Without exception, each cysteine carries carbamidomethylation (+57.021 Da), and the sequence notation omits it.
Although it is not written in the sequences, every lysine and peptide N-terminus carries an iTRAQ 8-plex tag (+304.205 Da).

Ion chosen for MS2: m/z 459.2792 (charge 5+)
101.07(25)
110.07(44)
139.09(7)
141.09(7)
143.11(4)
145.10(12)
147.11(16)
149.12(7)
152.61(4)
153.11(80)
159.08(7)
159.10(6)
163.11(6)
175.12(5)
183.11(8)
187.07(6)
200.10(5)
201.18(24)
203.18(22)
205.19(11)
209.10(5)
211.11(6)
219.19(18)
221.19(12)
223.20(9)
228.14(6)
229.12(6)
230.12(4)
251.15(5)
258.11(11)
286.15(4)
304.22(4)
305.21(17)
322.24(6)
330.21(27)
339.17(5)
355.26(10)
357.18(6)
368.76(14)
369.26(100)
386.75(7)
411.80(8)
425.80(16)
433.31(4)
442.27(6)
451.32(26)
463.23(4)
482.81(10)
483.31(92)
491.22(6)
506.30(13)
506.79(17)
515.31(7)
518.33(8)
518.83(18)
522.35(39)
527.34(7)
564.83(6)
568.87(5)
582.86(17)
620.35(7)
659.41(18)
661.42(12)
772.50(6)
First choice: KLDAQVQELHAK [very strong]
Mods: only the fixed ones | Elemental formula: C81[13C]21H174N27[15N]3O28 | Calculated monoisotopic mass: 2291.3729 Da | Precursor error: -5.8 ppm | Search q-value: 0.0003 | Stretches of unproven order: Q7-E8
Assignments: immonium Q at 101.07; immonium H at 110.07; int AQ at 200.10; int HA at 209.10; int QV at 228.14; int LD at 229.12; int LH at 251.15; int QE at 258.11; y3²⁺ at 330.21; b1²⁺ at 369.26; y4²⁺ at 386.75; b2²⁺ at 425.80; y1-H2O at 433.31; y5-H2O²⁺ at 442.27; y1 at 451.32; b3²⁺ at 483.31; y6-H2O²⁺ at 506.30; y6-NH3²⁺ at 506.79; y6²⁺ at 515.31; b4²⁺ at 518.83; y2 at 522.35; y7²⁺ at 564.83; b5²⁺ at 582.86; y8-NH3²⁺ at 620.35; y3 at 659.41; y4 at 772.50

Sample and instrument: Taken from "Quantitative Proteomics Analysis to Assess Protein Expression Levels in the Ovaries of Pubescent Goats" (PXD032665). The specimen is from Capra hircus. Experimental condition: strain: Anhui white goat; material: ovary; itraq mix: prepubertal and pubertal ovaries. The digestion used trypsin. Mass spectrometer used: Q Exactive HF.